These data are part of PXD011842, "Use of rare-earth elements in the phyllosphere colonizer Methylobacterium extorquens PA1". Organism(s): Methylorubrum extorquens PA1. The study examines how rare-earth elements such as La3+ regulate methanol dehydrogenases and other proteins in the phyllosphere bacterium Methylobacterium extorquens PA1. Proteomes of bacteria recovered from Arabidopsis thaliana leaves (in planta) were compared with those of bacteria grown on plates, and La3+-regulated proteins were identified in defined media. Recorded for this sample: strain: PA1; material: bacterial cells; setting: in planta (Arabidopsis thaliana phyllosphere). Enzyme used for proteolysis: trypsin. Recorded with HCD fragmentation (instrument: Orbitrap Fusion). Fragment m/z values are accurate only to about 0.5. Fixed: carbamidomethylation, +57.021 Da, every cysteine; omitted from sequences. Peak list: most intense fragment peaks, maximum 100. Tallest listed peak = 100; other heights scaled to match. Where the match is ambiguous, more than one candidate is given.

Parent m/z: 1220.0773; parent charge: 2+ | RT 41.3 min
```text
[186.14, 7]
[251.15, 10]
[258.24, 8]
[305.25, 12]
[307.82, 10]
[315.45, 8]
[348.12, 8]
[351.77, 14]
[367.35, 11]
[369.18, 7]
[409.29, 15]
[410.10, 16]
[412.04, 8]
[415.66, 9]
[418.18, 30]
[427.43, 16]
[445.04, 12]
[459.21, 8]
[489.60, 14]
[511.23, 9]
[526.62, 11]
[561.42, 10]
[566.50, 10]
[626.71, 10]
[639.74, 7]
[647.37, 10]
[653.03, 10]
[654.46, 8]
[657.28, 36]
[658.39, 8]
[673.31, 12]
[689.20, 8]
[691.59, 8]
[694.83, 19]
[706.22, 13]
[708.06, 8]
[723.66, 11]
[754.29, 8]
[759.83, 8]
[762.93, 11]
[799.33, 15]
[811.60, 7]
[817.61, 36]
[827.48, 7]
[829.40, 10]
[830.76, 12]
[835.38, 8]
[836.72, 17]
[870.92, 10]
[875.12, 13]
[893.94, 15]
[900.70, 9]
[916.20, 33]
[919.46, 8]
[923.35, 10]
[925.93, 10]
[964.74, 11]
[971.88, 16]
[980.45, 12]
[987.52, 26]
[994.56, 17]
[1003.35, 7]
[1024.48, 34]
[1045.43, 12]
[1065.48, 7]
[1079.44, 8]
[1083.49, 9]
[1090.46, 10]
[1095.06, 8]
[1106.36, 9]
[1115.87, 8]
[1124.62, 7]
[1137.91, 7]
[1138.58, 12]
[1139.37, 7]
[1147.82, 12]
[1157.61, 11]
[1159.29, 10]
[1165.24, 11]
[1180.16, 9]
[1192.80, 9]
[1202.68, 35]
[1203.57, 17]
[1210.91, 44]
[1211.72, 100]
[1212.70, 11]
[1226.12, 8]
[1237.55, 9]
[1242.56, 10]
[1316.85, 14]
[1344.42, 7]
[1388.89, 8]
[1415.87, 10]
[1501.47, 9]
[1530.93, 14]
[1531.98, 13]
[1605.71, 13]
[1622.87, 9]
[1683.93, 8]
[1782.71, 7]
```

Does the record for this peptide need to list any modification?
Modifications to report: none.

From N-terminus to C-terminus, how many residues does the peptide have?
Peptide length = 23 residues.

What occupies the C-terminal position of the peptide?
That is lysine (K).

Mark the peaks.
y3 at 305.25; y4 at 418.18; y5 at 489.60; y7 at 657.28; y8 at 817.61; y10 at 987.52; y11 at 1115.87; y12 at 1202.68; y13 at 1316.85; y14 at 1415.87; y15 at 1530.93; y16++ at 830.76; y18++ at 916.20; y21++ at 1095.06; b2 at 251.15; b9 at 1024.48; b11 at 1237.55; b15 at 1622.87; b16 at 1782.71; b6-NH3 at 706.22; b10-NH3 at 1106.36; b15-NH3 at 1605.71; parent-H2O++ at 1210.91; y7 M+1 at 658.39; y12 M+1 at 1203.57; y15 M+1 at 1531.98

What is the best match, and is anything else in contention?
YSTEQNGEDVNSKGICPAALGTK
Probability: 99%

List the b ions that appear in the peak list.
b2, b9, b11, b15 and b16.

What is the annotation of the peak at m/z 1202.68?
That's y12 at m/z 1202.68, in other words the last 12 residues (SKGICPAALGTK), charge 1+.

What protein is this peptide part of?
Putative PQQ-linked dehydrogenase (TK0001_4166, A0A2N9ATZ4), residues 398 to 420 (not unique: other genes encoding it, 2).

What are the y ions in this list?
y3, y4, y5, y7, y8, y10, y11, y12, y13, y14, y15, y16, y18 and y21.